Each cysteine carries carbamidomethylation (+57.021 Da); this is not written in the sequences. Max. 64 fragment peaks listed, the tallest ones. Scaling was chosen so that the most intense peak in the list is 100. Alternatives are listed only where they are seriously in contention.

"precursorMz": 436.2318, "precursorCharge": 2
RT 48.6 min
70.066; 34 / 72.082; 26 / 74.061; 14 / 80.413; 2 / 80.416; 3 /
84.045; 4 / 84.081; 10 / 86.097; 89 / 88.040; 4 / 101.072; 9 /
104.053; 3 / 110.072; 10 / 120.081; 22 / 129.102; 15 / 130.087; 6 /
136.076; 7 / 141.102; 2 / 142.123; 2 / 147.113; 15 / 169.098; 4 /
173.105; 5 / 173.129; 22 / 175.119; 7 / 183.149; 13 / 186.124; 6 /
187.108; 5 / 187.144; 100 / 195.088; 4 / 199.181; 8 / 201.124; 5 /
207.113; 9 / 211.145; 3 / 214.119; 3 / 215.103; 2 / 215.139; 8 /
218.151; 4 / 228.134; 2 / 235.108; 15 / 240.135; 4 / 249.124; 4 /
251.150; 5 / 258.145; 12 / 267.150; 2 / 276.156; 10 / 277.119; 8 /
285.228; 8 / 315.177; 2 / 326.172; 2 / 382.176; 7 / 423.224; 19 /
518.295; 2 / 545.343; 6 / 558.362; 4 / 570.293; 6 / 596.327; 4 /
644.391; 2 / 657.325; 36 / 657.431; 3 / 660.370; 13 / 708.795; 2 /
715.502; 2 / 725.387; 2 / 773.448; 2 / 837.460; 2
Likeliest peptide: TLSFFEK
Confidence: very strong, 99%
Elemental formula: C42H62N8O12 | Theoretical neutral mass: 870.4487 Da | Precursor error: +0.4 ppm | Backbone bonds with an ion: 5 of 6 | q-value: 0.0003 | Protein match: UDP-N-acetylenolpyruvoylglucosamine reductase (murB, A0A0B7GRS9) | Location: 159-165 | Precursor neutral mass: 870.449 Da | Residues the ladder does not order: T1-L2
Labelled peaks:
70.066; 34 "?" / 72.082; 26 "?" / 74.061; 14 "a1" / 80.413; 2 "?" / 80.416; 3 "?" /
84.045; 4 "E-H2O immonium" / 84.081; 10 "K-NH3 immonium" / 86.097; 89 "L/I immonium" / 88.040; 4 "?" / 101.072; 9 "?" /
104.053; 3 "?" / 110.072; 10 "?" / 120.081; 22 "F immonium" / 129.102; 15 "y1-H2O" / 130.087; 6 "y1-NH3" /
136.076; 7 "?" / 141.102; 2 "?" / 142.123; 2 "?" / 147.113; 15 "y1" / 169.098; 4 "?" /
173.105; 5 "?" / 173.129; 22 "LS-CO internal" / 175.119; 7 "?" / 183.149; 13 "?" / 186.124; 6 "?" /
187.108; 5 "?" / 187.144; 100 "a2" / 195.088; 4 "?" / 199.181; 8 "?" / 201.124; 5 "LS internal" /
207.113; 9 "SF-CO internal" / 211.145; 3 "?" / 214.119; 3 "?" / 215.103; 2 "?" / 215.139; 8 "b2" /
218.151; 4 "?" / 228.134; 2 "?" / 235.108; 15 "SF internal" / 240.135; 4 "?" / 249.124; 4 "FE-CO internal" /
251.150; 5 "?" / 258.145; 12 "y2-H2O" / 267.150; 2 "?" / 276.156; 10 "y2" / 277.119; 8 "FE internal" /
285.228; 8 "?" / 315.177; 2 "?" / 326.172; 2 "?" / 382.176; 7 "SFF internal" / 423.224; 19 "y3" /
518.295; 2 "?" / 545.343; 6 "?" / 558.362; 4 "?" / 570.293; 6 "y4" / 596.327; 4 "?" /
644.391; 2 "?" / 657.325; 36 "y5" / 657.431; 3 "?" / 660.370; 13 "?" / 708.795; 2 "?" /
715.502; 2 "?" / 725.387; 2 "?" / 773.448; 2 "?" / 837.460; 2 "?"

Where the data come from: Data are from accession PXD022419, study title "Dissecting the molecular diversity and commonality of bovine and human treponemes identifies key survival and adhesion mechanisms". Recorded for this sample: organism: Treponema phagedenis; material: cell pellet. Digestion protease: trypsin. The experiment used Q Exactive as its mass spectrometer.